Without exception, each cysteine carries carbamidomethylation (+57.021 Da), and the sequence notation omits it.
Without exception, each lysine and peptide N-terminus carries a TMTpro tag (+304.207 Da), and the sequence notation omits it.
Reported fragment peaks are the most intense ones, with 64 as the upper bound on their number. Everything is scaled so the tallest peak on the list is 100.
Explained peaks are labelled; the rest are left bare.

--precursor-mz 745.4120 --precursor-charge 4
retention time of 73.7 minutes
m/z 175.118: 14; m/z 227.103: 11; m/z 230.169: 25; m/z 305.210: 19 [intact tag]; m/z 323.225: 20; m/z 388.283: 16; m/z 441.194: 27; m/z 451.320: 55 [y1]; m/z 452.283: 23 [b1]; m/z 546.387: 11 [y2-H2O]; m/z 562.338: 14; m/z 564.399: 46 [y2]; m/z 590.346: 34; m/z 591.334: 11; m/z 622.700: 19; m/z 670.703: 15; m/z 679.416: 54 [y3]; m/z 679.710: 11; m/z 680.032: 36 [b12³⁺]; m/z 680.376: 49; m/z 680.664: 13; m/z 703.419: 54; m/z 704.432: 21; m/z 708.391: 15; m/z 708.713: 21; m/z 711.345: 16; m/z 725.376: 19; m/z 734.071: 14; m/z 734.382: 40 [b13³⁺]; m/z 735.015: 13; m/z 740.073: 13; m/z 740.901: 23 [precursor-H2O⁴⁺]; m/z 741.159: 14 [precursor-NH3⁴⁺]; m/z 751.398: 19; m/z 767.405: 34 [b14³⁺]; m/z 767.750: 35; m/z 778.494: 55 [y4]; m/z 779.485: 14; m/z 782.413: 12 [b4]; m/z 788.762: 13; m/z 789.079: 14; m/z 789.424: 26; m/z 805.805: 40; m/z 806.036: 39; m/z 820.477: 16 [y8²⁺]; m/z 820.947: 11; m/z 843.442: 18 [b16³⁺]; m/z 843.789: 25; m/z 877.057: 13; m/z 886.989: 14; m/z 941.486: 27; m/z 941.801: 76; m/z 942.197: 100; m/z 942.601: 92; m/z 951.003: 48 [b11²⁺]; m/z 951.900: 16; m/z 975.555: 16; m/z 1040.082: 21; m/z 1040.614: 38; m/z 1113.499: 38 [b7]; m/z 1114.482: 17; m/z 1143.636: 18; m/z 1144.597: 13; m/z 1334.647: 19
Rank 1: FMQASEDLLKEHYVDLK, probability 99%
Calculated monoisotopic mass: 2977.6405 Da | Precursor error: -7.2 ppm | Backbone bonds with an ion: 10 of 16 | Precursor neutral mass: 2977.619 Da | Order not fixed by the main ion series: M2-A4, S5-D7, K10-E11

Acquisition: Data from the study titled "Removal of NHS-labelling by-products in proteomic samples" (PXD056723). The study's record names Homo sapiens and Bos taurus. Protease for the digest: trypsin. Note that the data were acquired on Orbitrap Ascend with HCD fragmentation.